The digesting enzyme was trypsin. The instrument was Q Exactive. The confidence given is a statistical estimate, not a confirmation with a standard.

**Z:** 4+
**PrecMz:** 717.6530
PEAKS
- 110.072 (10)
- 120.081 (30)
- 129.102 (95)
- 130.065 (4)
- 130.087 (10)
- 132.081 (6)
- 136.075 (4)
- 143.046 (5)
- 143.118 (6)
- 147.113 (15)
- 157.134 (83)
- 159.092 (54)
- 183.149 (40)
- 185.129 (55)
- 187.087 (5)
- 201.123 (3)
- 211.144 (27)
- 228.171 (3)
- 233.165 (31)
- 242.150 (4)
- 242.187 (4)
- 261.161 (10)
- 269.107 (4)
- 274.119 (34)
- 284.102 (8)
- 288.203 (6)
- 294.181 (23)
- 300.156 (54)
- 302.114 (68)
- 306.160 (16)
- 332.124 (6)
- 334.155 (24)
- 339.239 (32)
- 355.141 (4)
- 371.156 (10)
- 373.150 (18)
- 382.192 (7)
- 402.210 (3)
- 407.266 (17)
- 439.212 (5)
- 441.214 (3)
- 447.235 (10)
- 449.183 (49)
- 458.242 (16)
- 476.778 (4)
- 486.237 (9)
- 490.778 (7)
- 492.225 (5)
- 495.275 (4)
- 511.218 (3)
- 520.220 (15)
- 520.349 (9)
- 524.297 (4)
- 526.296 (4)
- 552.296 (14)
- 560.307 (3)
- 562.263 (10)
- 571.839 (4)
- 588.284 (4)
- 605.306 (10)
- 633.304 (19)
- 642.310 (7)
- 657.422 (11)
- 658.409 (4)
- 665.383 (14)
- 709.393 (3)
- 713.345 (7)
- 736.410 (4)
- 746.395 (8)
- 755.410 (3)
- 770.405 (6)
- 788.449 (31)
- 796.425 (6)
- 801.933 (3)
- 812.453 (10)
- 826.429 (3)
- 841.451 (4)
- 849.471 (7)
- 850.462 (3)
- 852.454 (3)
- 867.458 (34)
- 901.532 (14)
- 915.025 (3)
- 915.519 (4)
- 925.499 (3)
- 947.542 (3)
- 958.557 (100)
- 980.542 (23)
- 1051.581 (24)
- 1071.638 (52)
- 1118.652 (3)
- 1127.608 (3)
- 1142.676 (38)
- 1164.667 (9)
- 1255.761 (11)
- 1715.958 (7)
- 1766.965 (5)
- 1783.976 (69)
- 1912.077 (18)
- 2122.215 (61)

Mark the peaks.
147.113	y1 +K
294.181	y2 +F
407.266	y3 +L
520.349	y4 +I
788.449	y6 +MH
901.532	y7 +I
958.557	y8 +G
1071.638	y9 +L
1142.676	y10 +A
571.839	y10(2+)
1255.761	y11 +L
1783.976	y17
1912.077	y18 +K
2122.215	y20 +PI
185.129	b2 +LA
300.156	b3 +D
486.237	b4 +W
633.304	b5 +F
746.395	b6 +I
129.102	y1-H2O
130.087	y1-NH3
1766.965	y17-NH3
947.542	y18-H2O(2+)
157.134	a2
458.242	a4
605.306	a5
183.149	int(IP-CO)
211.144	int(IP)
233.165	int(FI-CO)
242.150	int(ALG)
242.187	int(IK)
261.161	int(FI)
269.107	int(MH)
274.119	int(DW-CO)
302.114	int(DW)
306.160	int(WF-CO)
334.155	int(WF)
339.239	int(PIK)
371.156	int(PGTD)
373.150	int(ADW)
382.192	int(IMH)
439.212	int(GIMH)
449.183	int(DWF)
495.275	int(IMHI)
520.220	int(ADWF)
562.263	int(DWFI)
110.072	imm H
120.081	imm F
159.092	imm W

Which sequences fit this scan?
LADWFIPIKPGTDSALALGIMHILFK
How sure: 0.99

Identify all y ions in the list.
y1, y2, y3, y4, y6, y7, y8, y9, y10, y11, y17, y18 and y20.

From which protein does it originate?
Probable oxidoreductase YoaE (yoaE, C0SP82), residues 216 to 241.

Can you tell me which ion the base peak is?
The ion y8 gives the peak at m/z 958.557; it corresponds to the last 8 residues (GIMHILFK), charge 1+.

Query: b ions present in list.
b2, b3, b4, b5 and b6.